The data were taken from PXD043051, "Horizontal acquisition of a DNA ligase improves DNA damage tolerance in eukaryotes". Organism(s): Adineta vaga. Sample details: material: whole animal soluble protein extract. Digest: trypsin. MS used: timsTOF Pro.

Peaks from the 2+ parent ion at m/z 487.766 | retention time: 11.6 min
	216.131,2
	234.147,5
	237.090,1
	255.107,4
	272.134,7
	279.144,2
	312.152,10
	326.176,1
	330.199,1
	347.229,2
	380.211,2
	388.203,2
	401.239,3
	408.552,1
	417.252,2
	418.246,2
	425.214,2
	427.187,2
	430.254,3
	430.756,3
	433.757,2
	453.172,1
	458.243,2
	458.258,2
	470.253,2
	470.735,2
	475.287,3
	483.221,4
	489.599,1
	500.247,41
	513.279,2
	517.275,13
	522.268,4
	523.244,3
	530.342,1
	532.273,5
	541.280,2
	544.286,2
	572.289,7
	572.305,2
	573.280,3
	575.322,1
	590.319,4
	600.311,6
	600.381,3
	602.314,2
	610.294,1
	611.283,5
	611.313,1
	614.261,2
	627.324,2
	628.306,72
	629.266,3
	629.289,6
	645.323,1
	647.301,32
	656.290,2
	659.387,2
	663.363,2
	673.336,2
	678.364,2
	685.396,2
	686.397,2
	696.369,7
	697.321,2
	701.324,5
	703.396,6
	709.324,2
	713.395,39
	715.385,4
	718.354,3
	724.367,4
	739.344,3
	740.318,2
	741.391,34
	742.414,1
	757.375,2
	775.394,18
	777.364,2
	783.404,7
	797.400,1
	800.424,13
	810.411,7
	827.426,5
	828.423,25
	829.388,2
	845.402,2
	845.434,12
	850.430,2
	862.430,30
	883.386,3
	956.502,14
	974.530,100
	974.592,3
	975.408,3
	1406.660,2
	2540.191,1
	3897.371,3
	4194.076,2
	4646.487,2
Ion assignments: 234.147 y2, 347.229 y3, 475.287 y4, 590.319 y5, 703.396 y6, 430.254 y7++, 272.134 b2, 500.247 b4, 628.306 b5, 741.391 b6, 828.423 b7, 330.199 y3-NH3, 458.258 y4-NH3, 572.305 y5-H2O, 255.107 b2-NH3, 483.221 b4-NH3, 610.294 b5-H2O, 611.283 b5-NH3, 724.367 b6-NH3, 810.411 b7-H2O, 600.311 a5, 713.395 a6, 800.424 a7, 974.530 parent, 513.279 int RIDQ
Candidates, best first:
#1 DRIDQLSK (confidence 0.99)
Modifications: none; Explained intensity: 57%; Precursor neutral mass: 973.517 Da